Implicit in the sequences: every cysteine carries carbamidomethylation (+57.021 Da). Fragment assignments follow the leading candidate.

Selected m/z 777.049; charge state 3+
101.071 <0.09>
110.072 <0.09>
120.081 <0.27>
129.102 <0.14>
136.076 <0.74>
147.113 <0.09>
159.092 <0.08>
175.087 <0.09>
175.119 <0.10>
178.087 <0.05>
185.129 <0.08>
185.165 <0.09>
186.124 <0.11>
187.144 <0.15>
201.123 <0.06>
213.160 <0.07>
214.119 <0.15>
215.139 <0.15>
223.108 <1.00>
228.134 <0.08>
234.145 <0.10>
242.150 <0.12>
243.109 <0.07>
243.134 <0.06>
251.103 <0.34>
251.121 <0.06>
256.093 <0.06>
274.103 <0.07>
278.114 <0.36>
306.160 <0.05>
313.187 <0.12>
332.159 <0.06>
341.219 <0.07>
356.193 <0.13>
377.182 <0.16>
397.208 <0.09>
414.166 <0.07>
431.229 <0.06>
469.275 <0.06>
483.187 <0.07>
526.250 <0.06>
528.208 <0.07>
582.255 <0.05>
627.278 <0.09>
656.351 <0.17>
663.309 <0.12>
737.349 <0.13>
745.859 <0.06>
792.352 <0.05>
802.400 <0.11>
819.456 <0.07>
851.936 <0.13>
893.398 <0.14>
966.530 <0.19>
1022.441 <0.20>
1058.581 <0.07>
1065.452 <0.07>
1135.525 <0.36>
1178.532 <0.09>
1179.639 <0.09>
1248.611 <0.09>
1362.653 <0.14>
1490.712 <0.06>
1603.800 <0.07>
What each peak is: 101.07 is Imm-Q | 110.07 is Imm-H | 129.10 is y1-H2O | 136.08 is Imm-Y | 147.11 is y1 | 185.17 is int(VL-CO) | 186.12 is int(NV-CO) | 213.16 is int(VL) | 214.12 is int(NV) | 215.14 is int(LE-CO) | 223.11 is a2 | 228.13 is int(NI) | 234.15 is y2 | 242.15 is int(LQ) | 243.11 is int(QN) | 243.13 is int(LE) | 251.10 is b2 | 278.11 is int(YN) | 313.19 is int(NVV) | 332.16 is y5++ | 341.22 is int(VLQ) | 356.19 is int(LQN) | 377.18 is int(YNV) | 397.21 is y3 | 414.17 is b3 | 469.28 is int(LQNI) | 526.25 is y4 | 528.21 is b4 | 627.28 is b5 | 663.31 is y5 | 737.35 is y12-NH3++ | 745.86 is y12++ | 792.35 is y6 | 802.40 is y13++ | 851.94 is y14++ | 893.40 is y7 | 1022.44 is y8 | 1135.53 is y9 | 1248.61 is y10 | 1362.65 is y11 | 1490.71 is y12 | 1603.80 is y13
Call: SYYNVVLQNILETEHEYSK (99%)
Formula: C105H157N25O35
Calculated monoisotopic mass: 2328.1274 Da
Share of listed intensity explained: 76%
Bonds covered: 17 of 18
Species: Mus musculus
Measured neutral mass: 2328.125 Da

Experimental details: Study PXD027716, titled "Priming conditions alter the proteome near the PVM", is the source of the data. The origin of the sample is Mus musculus. Sample conditions: strain: T. gondii ME49 expressing GFP and luciferase; material: bone marrow-derived dendritic cells; treatment: Toxoplasma gondii infection; time: 2 h post-infection. Protein digestion was performed with trypsin. Mass spectrometer: Q Exactive HF. Fragmentation method: HCD.